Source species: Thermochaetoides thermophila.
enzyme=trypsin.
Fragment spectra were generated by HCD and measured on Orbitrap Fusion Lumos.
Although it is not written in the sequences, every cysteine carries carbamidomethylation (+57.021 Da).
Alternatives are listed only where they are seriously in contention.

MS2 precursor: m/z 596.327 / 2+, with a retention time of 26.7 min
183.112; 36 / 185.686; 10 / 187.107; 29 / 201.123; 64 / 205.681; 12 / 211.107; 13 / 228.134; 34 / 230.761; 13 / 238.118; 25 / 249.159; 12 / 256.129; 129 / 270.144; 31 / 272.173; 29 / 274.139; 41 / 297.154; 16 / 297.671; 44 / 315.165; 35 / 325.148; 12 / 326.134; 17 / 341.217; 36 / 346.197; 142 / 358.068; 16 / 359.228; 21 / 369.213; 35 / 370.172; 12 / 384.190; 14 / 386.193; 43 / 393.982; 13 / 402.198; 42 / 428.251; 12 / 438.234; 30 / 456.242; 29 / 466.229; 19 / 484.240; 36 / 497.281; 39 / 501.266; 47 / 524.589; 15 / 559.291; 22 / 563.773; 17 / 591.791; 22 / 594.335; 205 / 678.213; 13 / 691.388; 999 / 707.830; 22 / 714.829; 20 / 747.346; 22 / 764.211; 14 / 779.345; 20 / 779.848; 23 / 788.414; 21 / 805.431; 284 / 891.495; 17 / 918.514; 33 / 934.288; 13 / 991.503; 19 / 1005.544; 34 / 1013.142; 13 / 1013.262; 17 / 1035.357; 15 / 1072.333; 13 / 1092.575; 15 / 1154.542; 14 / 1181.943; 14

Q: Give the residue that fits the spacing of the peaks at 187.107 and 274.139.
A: A gap of 87.032 fits serine (S), residue mass 87.032.

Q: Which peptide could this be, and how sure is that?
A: VSSLNPPPQPR
ID confidence: 0.99

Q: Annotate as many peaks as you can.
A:
183.112 SL-H2O internal
187.107 b2
201.123 SL internal
228.134 LN internal
256.129 b3-H2O
272.173 y2
274.139 b3
297.154 SLN-H2O internal
297.671 y5(2+)
315.165 SLN internal
346.197 y6(2+)
369.213 b4-H2O
402.198 SSLN internal
484.240 b5-NH3
497.281 y4
501.266 b5
594.335 y5
691.388 y6
805.431 y7
918.514 y8
1005.544 y9
1092.575 y10

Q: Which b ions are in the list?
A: b2, b3 and b5.

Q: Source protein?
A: Uncharacterized protein (CTHT_0004500, G0RXW2, Chaetomium thermophilum), residues 472 to 482.

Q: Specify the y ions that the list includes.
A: y2, y4, y5, y6, y7, y8, y9 and y10.